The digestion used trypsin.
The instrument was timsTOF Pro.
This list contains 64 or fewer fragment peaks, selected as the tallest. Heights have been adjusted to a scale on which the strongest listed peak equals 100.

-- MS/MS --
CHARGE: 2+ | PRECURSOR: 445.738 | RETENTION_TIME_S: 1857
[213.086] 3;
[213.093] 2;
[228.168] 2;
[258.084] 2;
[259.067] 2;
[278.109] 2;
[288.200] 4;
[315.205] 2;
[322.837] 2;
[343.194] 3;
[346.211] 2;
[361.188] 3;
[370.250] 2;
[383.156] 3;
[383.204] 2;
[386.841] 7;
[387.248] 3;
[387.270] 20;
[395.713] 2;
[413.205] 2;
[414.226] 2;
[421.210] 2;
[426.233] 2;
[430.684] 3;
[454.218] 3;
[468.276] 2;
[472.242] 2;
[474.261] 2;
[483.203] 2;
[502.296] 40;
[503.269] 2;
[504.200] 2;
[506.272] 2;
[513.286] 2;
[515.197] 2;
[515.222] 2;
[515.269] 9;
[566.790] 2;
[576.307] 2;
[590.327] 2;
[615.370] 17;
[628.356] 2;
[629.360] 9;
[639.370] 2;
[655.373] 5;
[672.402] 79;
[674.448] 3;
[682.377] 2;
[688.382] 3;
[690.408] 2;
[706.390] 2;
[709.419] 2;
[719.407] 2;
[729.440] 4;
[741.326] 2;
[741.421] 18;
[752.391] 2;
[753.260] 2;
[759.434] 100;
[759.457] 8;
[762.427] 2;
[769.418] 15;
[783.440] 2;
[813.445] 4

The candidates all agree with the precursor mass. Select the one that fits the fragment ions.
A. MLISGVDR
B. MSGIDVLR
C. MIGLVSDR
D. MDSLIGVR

It is B, MSGIDVLR.

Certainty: near certain
Ion assignments: y2 (288.200) | y3 (387.270) | y4 (502.296) | y6 (672.402) | y7 (759.434) | y6-NH3 (655.373) | y7-H2O (741.421)